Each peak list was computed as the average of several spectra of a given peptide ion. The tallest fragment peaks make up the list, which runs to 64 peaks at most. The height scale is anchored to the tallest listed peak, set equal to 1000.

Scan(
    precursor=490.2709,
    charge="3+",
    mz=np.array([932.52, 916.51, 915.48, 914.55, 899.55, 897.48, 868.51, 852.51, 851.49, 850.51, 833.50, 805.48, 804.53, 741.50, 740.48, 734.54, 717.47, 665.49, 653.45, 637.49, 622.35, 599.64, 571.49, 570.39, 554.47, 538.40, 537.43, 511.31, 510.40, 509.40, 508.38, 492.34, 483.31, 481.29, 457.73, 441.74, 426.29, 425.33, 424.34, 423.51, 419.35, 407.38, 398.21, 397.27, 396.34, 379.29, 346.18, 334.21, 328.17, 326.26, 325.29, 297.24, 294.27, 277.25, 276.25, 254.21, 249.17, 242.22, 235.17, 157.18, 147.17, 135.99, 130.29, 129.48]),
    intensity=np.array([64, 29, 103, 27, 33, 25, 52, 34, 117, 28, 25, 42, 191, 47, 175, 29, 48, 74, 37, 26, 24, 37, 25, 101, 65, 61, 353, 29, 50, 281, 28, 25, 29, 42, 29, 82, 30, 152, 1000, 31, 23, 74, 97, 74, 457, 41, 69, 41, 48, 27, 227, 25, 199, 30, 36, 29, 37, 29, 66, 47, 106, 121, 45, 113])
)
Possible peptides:
  RPAVIQSM[+15.9949]YIFK, probability 99%
Mods: oxidation on M8 | Elemental formula: C68H109N17O17S | Calculated monoisotopic mass: 1467.7908 Da | Matched intensity: 68% | Residues whose order the peaks leave open: R1-P2
Fragment annotation: 424.34 -> b4, 396.34 -> a4, 537.43 -> b5, 509.40 -> a5, 325.29 -> b3, 294.27 -> y2, 804.53 -> y6, 425.33 -> b4 13C, 135.99 -> immonium Y, 147.17 -> y1, 915.48 -> y7-NH3, 570.39 -> y4, 665.49 -> b6, 407.38 -> y3, 932.52 -> y7, 538.40 -> b5 13C, 717.47 -> y5, 805.48 -> y6 13C, 276.25 -> y2-H2O, 899.55 -> b8, 254.21 -> b2, 916.51 -> y7-NH3 13C, 734.54 -> b7-H2O, 914.55 -> y7-H2O, 571.49 -> y4 13C, 297.24 -> a3

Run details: This sample is of Zea mays origin. The spectra were recorded with HCD fragmentation. Expect fragment mass errors of up to 0.5 m/z.